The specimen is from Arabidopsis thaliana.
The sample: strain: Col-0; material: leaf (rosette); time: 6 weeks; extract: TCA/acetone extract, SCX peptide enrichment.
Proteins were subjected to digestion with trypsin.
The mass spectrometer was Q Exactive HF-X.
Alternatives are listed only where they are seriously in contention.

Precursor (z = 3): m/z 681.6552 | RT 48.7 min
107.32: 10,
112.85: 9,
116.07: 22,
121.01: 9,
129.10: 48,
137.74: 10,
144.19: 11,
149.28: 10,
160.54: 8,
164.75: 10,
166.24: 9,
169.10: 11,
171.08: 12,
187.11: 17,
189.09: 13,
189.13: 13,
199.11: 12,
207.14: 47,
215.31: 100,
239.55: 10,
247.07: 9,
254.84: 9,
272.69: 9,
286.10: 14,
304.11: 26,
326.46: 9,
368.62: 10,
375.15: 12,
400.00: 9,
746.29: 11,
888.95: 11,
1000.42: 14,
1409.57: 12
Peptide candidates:
1. STDAPTPSGDAPAATTTDAKAP | 0.90
Monoisotopic mass: 2041.9440 Da
Mass error: -0.1 ppm
Share of listed intensity explained: 26%
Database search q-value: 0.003
Termini: one end was not made by the enzyme
Annotated peaks:
116.07,y1
169.10,y2-H2O
171.08,b2-H2O
187.11,y2
189.09,b2
286.10,b3-H2O
304.11,b3
375.15,b4
1000.42,b11